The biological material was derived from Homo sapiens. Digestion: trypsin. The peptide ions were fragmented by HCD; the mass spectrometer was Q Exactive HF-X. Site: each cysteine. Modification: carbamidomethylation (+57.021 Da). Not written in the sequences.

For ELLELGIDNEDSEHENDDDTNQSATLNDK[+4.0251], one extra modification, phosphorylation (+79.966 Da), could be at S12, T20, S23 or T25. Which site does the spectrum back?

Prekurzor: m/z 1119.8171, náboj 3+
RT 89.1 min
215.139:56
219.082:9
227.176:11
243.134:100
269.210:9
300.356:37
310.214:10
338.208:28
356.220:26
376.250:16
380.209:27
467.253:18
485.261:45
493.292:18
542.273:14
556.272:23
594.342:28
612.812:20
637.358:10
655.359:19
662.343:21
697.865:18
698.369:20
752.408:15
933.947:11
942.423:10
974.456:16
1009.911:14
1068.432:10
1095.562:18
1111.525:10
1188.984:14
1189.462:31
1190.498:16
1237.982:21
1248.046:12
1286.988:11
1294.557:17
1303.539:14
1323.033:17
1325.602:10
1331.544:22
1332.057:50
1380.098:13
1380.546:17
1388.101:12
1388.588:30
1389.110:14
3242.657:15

S12 fits y10 at 1095.562 and y12 at 1325.602; the alternative, T20, fails to. S12 fits y7 at 752.408, y10 at 1095.562 and y12 at 1325.602; the alternative, S23, fails to. A fit to y5 at 594.342, y7 at 752.408 and y10 at 1095.562 is obtained with S12 and not with T25. S12 is the site: ELLELGIDNEDS[+79.9663]EHENDDDTNQSATLNDK[+4.0251].

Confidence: strong
What each peak is: 215.139 [a2]; 227.176 [internal-LL]; 243.134 [b2]; 338.208 [b3-H2O]; 356.220 [b3]; 380.209 [y3]; 467.253 [b4-H2O]; 485.261 [b4]; 493.292 [y4]; 594.342 [y5]; 637.358 [b6-H2O]; 655.359 [b6]; 752.408 [y7]; 1095.562 [y10]; 1188.984 [y21-H3PO4 2+]; 1190.498 [b21-H3PO4 2+]; 1237.982 [y21 2+]; 1286.988 [y22-NH3 2+]; 1325.602 [y12]; 1331.544 [y24-H3PO4 2+]; 1332.057 [y24-H3PO4 2+ M+1]; 1380.546 [y24 2+]; 1388.101 [y25-H3PO4 2+]